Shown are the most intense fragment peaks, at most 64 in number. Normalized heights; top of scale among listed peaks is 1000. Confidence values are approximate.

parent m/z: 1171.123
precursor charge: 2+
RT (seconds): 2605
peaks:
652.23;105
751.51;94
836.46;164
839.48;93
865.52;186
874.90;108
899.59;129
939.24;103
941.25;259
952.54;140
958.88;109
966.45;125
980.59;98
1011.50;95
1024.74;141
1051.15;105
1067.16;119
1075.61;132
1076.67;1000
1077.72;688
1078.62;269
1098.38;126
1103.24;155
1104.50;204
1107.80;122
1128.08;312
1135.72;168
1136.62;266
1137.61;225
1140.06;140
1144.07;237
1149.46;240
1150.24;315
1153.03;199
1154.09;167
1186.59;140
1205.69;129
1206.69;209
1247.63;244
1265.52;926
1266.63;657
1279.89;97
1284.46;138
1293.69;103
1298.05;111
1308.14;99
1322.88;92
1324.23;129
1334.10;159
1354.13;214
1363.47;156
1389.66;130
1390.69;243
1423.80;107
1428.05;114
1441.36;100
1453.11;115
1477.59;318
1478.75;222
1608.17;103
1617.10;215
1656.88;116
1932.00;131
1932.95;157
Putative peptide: GRPVPMLIPDELAPTYSLDTR (0.90)
Molecular formula: C104H169N27O32S | Monoisotopic mass: 2340.2148 Da | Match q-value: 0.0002 | Species: Rattus norvegicus
Fragment assignments:
1076.67  b10
1265.52  y11
1077.72  b10 isotope
1266.63  y11 isotope
1477.59  y13
1136.62  y10
1247.63  y11-H2O
1137.61  y10 isotope
1478.75  y13 isotope
836.46  a8
952.54  y8
1932.00  y17
1389.66  b13
1205.69  b11
966.45  y17++
751.51  b7

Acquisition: The sample comes from Rattus norvegicus. Sample conditions: strain: Brown Norway; material: retina. Proteolytic enzyme: trypsin. Instrument used: LTQ Orbitrap Velos. Fragment tolerance: 0.5 m/z.